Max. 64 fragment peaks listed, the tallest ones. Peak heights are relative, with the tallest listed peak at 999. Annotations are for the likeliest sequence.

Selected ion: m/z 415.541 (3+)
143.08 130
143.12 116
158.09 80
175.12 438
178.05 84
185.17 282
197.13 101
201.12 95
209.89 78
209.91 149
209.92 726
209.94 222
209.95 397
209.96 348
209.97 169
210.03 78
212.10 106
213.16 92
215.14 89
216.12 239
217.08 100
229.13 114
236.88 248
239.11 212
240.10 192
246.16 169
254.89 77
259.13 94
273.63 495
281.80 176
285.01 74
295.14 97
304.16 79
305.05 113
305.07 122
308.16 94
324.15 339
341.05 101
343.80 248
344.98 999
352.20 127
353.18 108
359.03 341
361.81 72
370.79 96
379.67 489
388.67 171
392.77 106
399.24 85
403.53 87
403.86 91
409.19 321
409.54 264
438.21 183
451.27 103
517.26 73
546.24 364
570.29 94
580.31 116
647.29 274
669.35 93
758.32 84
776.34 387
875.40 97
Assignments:
| m/z | ion |
|---|---|
| 175.12 | y1 +R |
| 246.16 | y2 +A |
| 409.19 | y3 +M(+31.99) |
| 546.24 | y4 +H |
| 273.63 | y4²⁺ |
| 647.29 | y5 +T |
| 324.15 | y5²⁺ |
| 776.34 | y6 +E |
| 388.67 | y6²⁺ |
| 875.40 | y7 +V |
| 438.21 | y7²⁺ |
| 158.09 | y1-NH3 |
| 758.32 | y6-H2O |
| 379.67 | y6-H2O²⁺ |
| 239.11 | b2-H2O |
| 240.10 | b2-NH3 |
| 352.20 | b3-H2O |
| 353.18 | b3-NH3 |
| 451.27 | b4-H2O |
| 580.31 | b5-H2O |
| 229.13 | a2 |
| 409.54 | precursor-H2O³⁺ |
| 185.17 | LV-CO internal |
| 213.16 | LV internal |
Rank 1: QQLVETHM(+31.99)AR
Conf.: 0.90
Close rivals: none
Explained intensity: 44%
Bonds covered: 7 of 9
Protein's organism: Mus musculus
Observed mass: 1243.601 Da

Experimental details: Sample source (organism): Mus musculus. Proteolytic enzyme: trypsin. Instrument and fragmentation method: Q Exactive HF, HCD.